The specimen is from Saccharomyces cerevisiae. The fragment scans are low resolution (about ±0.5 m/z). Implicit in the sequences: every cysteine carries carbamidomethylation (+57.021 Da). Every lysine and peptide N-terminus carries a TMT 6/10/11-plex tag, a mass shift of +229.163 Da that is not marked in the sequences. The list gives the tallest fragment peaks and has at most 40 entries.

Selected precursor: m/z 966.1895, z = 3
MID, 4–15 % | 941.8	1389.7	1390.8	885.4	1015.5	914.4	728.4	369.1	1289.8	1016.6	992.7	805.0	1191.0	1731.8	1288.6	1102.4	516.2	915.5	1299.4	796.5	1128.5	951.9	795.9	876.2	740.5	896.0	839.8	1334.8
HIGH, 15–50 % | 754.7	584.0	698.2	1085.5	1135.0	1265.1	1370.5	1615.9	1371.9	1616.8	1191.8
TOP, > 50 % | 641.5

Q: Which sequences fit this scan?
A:
1. AYTEKDDLITCLTGEVIFPPR [0.99]

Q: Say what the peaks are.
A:
y3: 369.1
y4: 516.2
b6(2+): 584.0
b7(2+): 641.5
b8(2+): 698.2
y6: 728.4
b9(2+): 754.7
b10-H2O(2+): 795.9
b10(2+): 805.0
b11(2+): 885.4
y8: 914.4
y8 iso1: 915.5
b12(2+): 941.8
y9: 1015.5
y9 iso1: 1016.6
b15(2+): 1085.5
y17(2+): 1102.4
y10: 1128.5
b16(2+): 1135.0
b17(2+): 1191.0
b18(2+): 1265.1
y11: 1288.6
y20-H2O(2+): 1289.8
y12: 1389.7
y12 iso1: 1390.8
y14: 1615.9
y14 iso1: 1616.8

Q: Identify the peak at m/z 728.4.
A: m/z 728.4 is identified as y6, representing the last 6 residues (VIFPPR), charge 1+.

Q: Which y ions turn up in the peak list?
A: y3, y4, y6, y8, y9, y10, y11, y12, y14 and y17.

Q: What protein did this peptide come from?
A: Phosphatidylglycerol/phosphatidylinositol transfer protein (NPC2, Q12408), residues 153 to 173.

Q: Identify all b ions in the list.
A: b6, b7, b8, b9, b10, b11, b12, b15, b16, b17 and b18.